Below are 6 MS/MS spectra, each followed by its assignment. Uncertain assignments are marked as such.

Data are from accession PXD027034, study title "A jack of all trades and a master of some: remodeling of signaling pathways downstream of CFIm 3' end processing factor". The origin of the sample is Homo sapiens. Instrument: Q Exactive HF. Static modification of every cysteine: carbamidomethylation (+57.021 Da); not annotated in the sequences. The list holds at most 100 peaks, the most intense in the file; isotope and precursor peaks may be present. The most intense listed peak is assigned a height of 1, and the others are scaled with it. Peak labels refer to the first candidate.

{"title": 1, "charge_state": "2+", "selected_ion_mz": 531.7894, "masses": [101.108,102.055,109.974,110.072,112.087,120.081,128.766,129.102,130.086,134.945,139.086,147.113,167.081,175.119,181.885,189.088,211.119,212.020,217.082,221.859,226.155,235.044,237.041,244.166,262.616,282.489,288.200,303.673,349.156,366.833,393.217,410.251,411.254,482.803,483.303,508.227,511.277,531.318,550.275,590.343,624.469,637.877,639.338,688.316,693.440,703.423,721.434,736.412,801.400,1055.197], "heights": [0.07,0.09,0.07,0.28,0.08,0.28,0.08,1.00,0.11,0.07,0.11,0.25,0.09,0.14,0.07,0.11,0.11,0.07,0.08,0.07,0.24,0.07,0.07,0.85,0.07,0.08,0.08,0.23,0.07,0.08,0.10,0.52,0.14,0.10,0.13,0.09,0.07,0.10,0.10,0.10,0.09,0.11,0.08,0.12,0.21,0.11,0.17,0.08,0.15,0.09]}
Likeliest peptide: unidentified

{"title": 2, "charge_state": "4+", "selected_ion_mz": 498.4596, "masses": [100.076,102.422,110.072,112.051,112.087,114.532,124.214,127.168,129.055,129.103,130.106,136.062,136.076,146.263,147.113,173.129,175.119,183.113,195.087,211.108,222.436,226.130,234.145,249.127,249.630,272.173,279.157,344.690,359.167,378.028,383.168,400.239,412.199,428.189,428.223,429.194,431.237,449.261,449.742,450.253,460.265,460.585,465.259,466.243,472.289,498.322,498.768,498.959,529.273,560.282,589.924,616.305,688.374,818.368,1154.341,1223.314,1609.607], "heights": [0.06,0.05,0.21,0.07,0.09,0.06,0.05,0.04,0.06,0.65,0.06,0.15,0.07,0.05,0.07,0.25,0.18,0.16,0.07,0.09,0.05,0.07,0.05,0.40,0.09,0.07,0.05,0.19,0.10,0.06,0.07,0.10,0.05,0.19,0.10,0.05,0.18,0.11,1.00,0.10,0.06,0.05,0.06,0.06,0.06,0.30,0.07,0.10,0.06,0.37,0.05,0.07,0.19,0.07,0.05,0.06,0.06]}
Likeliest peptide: unknown

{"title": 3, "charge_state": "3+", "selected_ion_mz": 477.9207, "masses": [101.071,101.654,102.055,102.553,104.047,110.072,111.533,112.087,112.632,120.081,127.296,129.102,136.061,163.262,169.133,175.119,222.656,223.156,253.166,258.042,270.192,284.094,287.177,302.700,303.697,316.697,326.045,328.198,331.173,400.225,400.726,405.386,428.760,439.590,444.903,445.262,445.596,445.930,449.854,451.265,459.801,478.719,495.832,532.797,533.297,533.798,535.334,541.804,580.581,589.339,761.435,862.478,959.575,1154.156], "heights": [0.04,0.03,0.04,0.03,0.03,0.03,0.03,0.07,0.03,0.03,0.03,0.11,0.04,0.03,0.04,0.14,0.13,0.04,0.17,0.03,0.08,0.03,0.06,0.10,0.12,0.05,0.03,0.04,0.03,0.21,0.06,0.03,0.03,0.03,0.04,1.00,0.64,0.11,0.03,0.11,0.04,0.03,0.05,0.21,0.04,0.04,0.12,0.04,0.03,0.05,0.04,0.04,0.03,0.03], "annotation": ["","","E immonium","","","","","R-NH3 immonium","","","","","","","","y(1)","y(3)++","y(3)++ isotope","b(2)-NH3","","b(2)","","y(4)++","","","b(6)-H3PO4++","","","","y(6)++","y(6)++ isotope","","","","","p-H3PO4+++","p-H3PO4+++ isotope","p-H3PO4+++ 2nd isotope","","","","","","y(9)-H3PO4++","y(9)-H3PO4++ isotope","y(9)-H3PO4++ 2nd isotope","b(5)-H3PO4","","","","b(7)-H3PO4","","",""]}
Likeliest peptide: LRPVS[+79.9663]PEEIRR (secure)

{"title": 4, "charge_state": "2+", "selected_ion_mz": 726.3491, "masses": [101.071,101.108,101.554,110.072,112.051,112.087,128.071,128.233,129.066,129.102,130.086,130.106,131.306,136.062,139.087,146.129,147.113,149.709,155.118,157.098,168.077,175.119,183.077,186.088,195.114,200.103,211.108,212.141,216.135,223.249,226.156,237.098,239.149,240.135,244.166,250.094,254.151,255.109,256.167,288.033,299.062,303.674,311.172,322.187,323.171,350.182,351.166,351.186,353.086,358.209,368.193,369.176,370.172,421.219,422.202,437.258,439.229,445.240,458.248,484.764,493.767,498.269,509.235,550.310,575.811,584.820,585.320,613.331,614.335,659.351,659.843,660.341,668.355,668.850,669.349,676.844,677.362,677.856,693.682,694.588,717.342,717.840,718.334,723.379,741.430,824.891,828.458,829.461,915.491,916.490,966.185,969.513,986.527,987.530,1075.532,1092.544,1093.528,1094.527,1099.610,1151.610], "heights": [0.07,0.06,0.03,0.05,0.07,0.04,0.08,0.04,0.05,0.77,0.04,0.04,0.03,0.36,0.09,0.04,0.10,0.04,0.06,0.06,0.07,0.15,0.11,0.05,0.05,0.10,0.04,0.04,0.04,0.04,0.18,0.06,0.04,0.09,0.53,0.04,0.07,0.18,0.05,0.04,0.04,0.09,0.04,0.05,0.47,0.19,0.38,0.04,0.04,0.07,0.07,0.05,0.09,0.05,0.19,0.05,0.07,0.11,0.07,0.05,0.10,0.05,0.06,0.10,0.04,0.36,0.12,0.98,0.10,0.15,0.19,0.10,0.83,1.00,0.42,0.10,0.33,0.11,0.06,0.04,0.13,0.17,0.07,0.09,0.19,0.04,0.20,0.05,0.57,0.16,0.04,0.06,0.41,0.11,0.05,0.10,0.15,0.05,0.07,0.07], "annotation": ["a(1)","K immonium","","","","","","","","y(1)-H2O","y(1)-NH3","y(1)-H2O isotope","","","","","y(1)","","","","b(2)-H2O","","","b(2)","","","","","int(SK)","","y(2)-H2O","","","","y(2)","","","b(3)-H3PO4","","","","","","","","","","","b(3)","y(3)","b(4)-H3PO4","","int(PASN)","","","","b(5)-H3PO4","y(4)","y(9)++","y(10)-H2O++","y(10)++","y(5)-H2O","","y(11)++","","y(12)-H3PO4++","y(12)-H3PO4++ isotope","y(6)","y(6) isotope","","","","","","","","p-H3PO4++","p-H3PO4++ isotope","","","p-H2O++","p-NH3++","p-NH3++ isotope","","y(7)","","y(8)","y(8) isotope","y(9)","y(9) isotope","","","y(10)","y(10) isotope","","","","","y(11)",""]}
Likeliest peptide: QGS[+79.9663]LASSKPASNPK (secure)

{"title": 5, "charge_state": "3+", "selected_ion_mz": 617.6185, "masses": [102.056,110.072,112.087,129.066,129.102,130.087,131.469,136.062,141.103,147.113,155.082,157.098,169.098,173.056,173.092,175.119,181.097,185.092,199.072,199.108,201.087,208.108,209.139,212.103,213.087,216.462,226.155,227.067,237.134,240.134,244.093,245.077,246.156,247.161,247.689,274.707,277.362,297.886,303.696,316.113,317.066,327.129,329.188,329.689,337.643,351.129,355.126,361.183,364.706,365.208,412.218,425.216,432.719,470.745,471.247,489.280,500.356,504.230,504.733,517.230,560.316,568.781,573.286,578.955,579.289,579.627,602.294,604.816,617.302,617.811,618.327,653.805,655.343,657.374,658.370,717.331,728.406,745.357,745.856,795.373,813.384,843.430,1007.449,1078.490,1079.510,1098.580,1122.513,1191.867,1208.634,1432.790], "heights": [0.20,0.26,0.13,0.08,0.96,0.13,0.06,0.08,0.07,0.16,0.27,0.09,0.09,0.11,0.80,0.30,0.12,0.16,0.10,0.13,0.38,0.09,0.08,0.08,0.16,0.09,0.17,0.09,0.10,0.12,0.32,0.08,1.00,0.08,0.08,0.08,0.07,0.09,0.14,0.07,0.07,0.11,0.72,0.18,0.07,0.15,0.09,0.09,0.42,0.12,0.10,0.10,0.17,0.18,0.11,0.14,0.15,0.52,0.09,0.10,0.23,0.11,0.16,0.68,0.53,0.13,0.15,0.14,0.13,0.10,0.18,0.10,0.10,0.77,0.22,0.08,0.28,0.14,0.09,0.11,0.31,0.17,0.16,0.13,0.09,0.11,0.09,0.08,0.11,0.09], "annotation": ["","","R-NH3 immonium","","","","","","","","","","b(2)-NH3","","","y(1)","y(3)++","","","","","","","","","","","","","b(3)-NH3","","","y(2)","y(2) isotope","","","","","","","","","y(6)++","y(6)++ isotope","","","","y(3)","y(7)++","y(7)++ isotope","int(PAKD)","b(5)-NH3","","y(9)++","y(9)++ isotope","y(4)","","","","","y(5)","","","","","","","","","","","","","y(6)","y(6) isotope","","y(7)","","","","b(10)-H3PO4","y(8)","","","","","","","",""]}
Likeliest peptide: KGAANASGSS[+79.9663]PDAPAKDAR (uncertain); else KGAANASGS[+79.9663]SPDAPAKDAR (outside chance); else KGAANAS[+79.9663]GSSPDAPAKDAR (outside chance)
Positional isomers that this scan does not fully resolve.

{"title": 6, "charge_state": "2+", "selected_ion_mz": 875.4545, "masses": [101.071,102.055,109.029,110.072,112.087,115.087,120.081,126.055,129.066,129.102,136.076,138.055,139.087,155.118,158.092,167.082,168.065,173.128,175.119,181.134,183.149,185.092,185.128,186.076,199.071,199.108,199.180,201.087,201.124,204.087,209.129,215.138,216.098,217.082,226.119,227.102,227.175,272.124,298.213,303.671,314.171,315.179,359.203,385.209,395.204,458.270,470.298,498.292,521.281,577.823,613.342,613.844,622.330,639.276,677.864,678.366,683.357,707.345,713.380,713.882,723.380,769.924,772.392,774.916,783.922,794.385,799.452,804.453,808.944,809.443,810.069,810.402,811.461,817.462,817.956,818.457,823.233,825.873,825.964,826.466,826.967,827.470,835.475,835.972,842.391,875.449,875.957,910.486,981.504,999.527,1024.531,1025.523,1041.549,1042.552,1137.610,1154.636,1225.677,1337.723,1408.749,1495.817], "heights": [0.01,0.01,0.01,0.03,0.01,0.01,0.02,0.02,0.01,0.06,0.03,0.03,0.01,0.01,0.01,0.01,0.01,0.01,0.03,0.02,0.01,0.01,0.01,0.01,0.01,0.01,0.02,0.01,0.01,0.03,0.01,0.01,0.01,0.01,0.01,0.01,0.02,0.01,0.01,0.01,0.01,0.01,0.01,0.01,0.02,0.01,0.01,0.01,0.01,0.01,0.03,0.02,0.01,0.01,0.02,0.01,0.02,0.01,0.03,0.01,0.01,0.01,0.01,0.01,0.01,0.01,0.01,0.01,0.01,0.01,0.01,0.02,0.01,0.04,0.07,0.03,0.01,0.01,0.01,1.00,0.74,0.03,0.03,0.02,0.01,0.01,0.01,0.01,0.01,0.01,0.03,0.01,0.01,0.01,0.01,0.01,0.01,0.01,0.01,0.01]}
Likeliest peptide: no reliable match